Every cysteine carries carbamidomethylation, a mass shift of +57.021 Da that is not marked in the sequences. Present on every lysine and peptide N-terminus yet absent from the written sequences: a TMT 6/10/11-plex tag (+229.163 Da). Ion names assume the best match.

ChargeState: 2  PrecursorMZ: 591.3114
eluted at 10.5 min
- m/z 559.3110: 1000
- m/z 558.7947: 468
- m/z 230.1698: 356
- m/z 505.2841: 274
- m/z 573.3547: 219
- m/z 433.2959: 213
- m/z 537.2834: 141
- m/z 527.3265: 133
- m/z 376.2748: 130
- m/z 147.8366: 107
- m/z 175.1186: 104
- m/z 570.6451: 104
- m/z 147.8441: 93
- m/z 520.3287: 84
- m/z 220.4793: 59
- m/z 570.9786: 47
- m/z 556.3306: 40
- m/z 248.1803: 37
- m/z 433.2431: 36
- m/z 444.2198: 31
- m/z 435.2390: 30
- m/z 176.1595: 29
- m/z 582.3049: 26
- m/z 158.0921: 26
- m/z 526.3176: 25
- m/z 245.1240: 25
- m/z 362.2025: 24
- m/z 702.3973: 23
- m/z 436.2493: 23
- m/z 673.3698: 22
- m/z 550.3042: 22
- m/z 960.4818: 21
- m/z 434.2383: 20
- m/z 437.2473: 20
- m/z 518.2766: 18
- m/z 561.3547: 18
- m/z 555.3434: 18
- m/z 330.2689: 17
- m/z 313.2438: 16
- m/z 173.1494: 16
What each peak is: 175.12 y1 +R, 702.40 b5, 158.09 y1-17, 245.12 y2-17, 559.31 prec-64^2, 582.30 prec-18^2, 230.17 tag ion
Assignment: GNTLSAM(ox)SR
Confidence: fairly high, 90%
PTMs: oxidation on M7
Chemical formula: C44[13C]4H85N14[15N]O17S
Calculated monoisotopic mass: 1180.6073 Da
Cleavages seen: 2 of 8
Stretches of unproven order: G1-S5, A6-S8

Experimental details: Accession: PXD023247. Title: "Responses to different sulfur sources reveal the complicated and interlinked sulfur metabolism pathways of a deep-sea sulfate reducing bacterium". The sample was prepared from Oceanidesulfovibrio marinus. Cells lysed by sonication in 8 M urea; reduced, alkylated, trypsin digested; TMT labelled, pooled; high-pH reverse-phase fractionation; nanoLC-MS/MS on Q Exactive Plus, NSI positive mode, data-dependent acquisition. The sample: run type: fraction series; strain: CS1; material: cells. Proteolysis was carried out with trypsin. Mass spectrometer: Q Exactive Plus. Fragmentation method: HCD.